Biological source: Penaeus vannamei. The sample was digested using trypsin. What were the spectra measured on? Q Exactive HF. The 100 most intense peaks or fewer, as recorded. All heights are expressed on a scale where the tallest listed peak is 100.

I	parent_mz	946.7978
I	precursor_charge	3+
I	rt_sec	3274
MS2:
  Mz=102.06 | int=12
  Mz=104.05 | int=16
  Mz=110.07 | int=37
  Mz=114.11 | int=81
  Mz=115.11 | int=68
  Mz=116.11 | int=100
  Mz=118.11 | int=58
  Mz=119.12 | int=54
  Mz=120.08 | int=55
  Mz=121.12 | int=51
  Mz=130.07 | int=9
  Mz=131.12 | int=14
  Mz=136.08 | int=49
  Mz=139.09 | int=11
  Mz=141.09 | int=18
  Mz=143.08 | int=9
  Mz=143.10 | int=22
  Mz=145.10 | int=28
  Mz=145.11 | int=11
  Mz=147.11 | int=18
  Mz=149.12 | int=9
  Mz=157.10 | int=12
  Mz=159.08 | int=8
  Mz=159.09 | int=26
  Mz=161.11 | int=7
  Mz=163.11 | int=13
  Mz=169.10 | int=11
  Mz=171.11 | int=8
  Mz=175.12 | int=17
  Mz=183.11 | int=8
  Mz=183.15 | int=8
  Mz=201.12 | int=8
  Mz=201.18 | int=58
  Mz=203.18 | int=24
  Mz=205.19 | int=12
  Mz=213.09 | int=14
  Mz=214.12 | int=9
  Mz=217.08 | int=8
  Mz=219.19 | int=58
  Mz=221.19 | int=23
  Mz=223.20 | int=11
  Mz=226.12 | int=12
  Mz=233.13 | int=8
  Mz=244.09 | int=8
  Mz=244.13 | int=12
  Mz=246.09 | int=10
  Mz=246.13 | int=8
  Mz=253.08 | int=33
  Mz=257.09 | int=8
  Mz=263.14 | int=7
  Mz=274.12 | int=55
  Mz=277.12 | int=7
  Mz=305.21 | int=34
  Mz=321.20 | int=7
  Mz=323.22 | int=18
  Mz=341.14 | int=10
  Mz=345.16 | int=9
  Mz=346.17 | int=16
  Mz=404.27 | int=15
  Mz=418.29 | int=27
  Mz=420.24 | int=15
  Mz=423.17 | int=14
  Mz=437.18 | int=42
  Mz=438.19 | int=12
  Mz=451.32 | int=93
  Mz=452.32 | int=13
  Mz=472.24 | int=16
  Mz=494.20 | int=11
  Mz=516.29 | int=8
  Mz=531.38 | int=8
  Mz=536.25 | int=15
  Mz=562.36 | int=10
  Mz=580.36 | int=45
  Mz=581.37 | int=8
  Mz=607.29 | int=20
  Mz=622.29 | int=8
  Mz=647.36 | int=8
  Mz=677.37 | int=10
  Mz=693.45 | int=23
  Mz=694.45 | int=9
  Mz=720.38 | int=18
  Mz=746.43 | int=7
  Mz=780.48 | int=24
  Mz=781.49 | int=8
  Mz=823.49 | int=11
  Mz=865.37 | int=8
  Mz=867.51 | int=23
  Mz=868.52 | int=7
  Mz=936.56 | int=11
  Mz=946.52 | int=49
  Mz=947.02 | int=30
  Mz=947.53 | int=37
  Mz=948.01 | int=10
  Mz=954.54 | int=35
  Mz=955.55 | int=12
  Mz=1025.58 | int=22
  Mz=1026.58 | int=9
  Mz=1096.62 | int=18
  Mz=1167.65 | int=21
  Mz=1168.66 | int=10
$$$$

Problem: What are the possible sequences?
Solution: LC(cam)YVALDFESEMNVAAASSSLEK(itraq8)
Match confidence: secure

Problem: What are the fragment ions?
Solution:
451.32: y1+
580.36: y2+
693.45: y3+
780.48: y4+
867.51: y5+
954.54: y6+
1025.58: y7+
1096.62: y8+
1167.65: y9+
274.12: b2+
437.18: b3+
536.25: b4+
607.29: b5+
720.38: b6+
246.13: a2+
214.12: internal AAA
345.16: internal MNV
423.17: internal C(cam)YV
102.06: immonium E
104.05: immonium M
136.08: immonium Y
114.11: reporter ion
115.11: reporter ion
116.11: reporter ion
118.11: reporter ion
119.12: reporter ion
121.12: reporter ion
438.19: b3+ iso1
452.32: y1+ iso1
581.37: y2+ iso1
694.45: y3+ iso1
781.49: y4+ iso1
868.52: y5+ iso1
955.55: y6+ iso1
1026.58: y7+ iso1
1168.66: y9+ iso1

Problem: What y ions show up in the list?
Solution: y1, y2, y3, y4, y5, y6, y7, y8 and y9.